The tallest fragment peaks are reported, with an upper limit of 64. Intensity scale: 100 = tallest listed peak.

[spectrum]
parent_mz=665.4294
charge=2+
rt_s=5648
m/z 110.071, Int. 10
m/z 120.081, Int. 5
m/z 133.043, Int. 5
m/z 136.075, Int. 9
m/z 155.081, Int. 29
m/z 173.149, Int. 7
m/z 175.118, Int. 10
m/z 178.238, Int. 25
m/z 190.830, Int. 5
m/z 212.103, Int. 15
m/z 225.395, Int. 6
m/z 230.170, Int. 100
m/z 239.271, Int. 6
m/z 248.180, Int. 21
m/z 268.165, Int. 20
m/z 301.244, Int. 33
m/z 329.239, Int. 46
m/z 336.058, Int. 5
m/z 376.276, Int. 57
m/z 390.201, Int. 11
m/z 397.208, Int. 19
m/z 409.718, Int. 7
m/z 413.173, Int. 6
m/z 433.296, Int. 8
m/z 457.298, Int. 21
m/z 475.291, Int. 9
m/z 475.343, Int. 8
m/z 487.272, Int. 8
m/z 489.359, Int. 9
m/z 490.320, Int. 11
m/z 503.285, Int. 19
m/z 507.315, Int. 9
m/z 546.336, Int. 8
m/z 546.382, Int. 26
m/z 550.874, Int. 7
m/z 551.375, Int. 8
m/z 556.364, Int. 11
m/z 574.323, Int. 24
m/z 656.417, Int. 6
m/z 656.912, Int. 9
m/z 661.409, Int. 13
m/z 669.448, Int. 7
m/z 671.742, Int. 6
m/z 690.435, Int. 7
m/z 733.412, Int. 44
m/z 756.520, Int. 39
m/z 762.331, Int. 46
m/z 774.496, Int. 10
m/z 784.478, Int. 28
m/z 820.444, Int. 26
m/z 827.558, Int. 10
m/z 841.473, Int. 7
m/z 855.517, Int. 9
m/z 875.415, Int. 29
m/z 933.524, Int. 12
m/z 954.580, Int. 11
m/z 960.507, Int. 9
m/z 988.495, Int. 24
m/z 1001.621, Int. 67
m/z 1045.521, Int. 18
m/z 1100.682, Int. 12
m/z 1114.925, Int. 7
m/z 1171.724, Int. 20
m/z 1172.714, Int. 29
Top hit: [+229.1629]-VQVLDAVK[+229.1629]
Chance of being right: 0.99
Modified residues: a TMT 6/10/11-plex tag on the N-terminus and a TMT 6/10/11-plex tag on K8; Molecular formula: C55[13C]8H110N12[15N]2O16; Theoretical neutral mass: 1328.8433 Da; Mass error: +0.7 ppm; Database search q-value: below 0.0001; Precursor neutral mass: 1328.844 Da; Stretches of unproven order: none
Peak labels:
230.170,cleaved tag
301.244,a1
329.239,b1
376.276,y1
457.298,b2
475.343,y2
546.382,y3
556.364,b3
656.417,parent-18^2
656.912,parent-17^2
661.409,y4
669.448,b4
774.496,y5
784.478,b5
855.517,b6
954.580,b7
1001.621,y7

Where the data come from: Organism: Felis catus. Sample details: material: kidney cortex. The digesting enzyme was trypsin. Which instrument? Orbitrap Fusion Lumos.